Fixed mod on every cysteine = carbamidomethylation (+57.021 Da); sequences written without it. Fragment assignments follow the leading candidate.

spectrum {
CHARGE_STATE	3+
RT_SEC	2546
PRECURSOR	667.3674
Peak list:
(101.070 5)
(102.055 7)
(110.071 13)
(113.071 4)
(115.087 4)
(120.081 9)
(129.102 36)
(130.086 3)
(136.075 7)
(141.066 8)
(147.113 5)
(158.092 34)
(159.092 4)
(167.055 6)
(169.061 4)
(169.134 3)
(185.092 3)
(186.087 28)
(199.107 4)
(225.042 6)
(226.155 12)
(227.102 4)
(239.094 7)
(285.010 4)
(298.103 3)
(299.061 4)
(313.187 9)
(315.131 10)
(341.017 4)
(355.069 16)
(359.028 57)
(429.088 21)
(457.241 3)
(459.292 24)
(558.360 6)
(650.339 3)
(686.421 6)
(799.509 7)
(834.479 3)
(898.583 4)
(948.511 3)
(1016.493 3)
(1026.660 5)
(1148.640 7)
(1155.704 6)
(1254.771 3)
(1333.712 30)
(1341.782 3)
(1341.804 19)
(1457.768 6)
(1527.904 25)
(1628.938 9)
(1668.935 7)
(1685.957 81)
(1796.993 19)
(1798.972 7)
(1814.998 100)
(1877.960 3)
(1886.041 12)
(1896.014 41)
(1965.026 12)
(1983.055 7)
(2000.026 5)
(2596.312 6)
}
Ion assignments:
m/z 101.070: Imm-Q
m/z 102.055: Imm-E
m/z 129.102: y(1)-18
m/z 130.086: y(1)-17
m/z 147.113: y(1)
m/z 158.092: a(2)
m/z 159.092: Imm-W
m/z 169.061: b(2)-17
m/z 185.092: int(PS)
m/z 186.087: b(2)
m/z 298.103: b(3)-17
m/z 313.187: int(PSK)
m/z 315.131: b(3)
m/z 459.292: y(4)
m/z 558.360: y(5)
m/z 686.421: y(6)
m/z 799.509: y(7)
m/z 834.479: y(15)-18^2+
m/z 898.583: y(8)
m/z 1026.660: y(9)
m/z 1155.704: y(10)
m/z 1254.771: y(11)
m/z 1341.804: y(12)
m/z 1527.904: y(13)
m/z 1628.938: y(14)
m/z 1668.935: y(15)-17
m/z 1685.957: y(15)
m/z 1796.993: y(16)-18
m/z 1814.998: y(16)
m/z 1886.041: y(17)
Best hit: NAEGTWSVEKVIQVPSKK - 0.99
Formula: C89H146N24O28 | Theoretical neutral mass: 1999.0738 Da | Mass error: +3.3 ppm | Cleavages seen: 15 of 17 | Taxon: Mus musculus | Precursor neutral mass: 1999.080 Da

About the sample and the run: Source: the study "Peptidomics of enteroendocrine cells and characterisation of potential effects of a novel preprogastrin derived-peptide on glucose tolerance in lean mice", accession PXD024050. The sample was sourced from Mus musculus. FACS-sorted cells or tissue homogenised in 6 M guanidine HCl, 80% acetonitrile precipitation, HLB µElution SPE, reduction and alkylation; nano-flow LC-MS/MS on Q Exactive Plus, data-dependent acquisition, PEAKS identification. For digestion, trypsin was used.